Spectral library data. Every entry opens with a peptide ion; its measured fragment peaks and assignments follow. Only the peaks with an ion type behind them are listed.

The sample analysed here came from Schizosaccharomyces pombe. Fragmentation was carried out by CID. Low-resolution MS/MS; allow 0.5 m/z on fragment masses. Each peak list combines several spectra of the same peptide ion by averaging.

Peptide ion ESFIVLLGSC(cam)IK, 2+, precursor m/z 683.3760
420.30	12.9% (y3)
507.30	34.1% (y4)
546.20	9.3% (y5-18)
558.20	9.1% (b5-18)
564.30	100.0% (y5)
576.30	8.5% (b5)
671.30	44.2% (b6-18)
672.30	11.0% (b6-18 iso1)
784.30	20.6% (b7-18)
790.30	33.1% (y7)
802.30	39.0% (b7)
841.50	12.0% (b8-18)
859.30	22.2% (b8)
889.60	19.0% (y8)
946.60	8.6% (b9)
1219.50	34.6% (b11)
Assignment confidence: near certain

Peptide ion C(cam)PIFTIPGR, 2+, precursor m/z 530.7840
258.10	4.7% (b2)
329.20	28.9% (y3)
371.30	28.4% (b3)
442.30	11.7% (y4)
490.30	4.8% (a4)
518.40	31.8% (b4)
519.30	7.7% (b4 iso1)
522.00	100.0% (p-18^2)
543.40	49.8% (y5)
544.40	7.5% (y5 iso1)
690.50	41.6% (y6)
691.50	11.3% (y6 iso1)
714.40	7.2% (b6-18)
803.40	18.5% (y7)
804.50	6.7% (y7 iso1)
Assignment confidence: near certain

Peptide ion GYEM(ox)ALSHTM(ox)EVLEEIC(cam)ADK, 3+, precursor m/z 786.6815
493.20	45.9% (y4)
606.30	22.8% (y5)
641.80	21.6% (b11^2)
691.30	45.3% (b12^2)
735.40	24.5% (y6)
748.00	59.3% (b13^2)
767.70	16.8% (y19^3)
812.60	35.3% (b14^2)
864.30	43.0% (y7)
865.40	13.2% (y7 iso1)
868.10	13.4% (b15-18^2)
877.10	75.8% (b15^2)
924.50	16.4% (b16-18^2)
933.60	88.6% (b16^2)
977.50	28.3% (y8)
1013.50	39.5% (b17^2)
1049.10	59.4% (b18^2)
1106.70	100.0% (b19^2)
Assignment confidence: near certain

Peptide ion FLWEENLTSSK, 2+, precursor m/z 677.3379
233.10	14.4% (a2)
261.20	25.0% (b2)
321.20	19.7% (y3)
547.20	79.4% (y9^2)
576.30	16.7% (b4)
603.90	10.1% (y10^2)
649.40	20.4% (y6)
778.40	45.5% (y7)
779.40	14.7% (y7 iso1)
907.40	65.1% (y8)
908.50	29.3% (y8 iso1)
915.50	13.2% (b7-17)
1093.40	100.0% (y9)
1094.40	46.2% (y9 iso1)
Assignment confidence: near certain

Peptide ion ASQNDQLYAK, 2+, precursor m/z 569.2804
218.20	9.9% (y2)
381.30	23.3% (y3)
401.30	9.7% (b4)
481.30	25.5% (y8-18^2)
490.40	37.5% (y8^2)
494.40	12.2% (y4)
516.20	12.8% (b5)
533.90	18.2% (y9^2)
560.40	100.0% (p-18^2)
622.40	12.9% (y5)
737.50	9.1% (y6)
740.40	8.7% (b7-17)
757.30	7.1% (b7)
851.40	31.2% (y7)
852.50	6.8% (y7 iso1)
903.30	7.2% (b8-17)
920.40	9.4% (b8)
974.50	6.3% (b9-17)
991.40	8.5% (b9)
Assignment confidence: near certain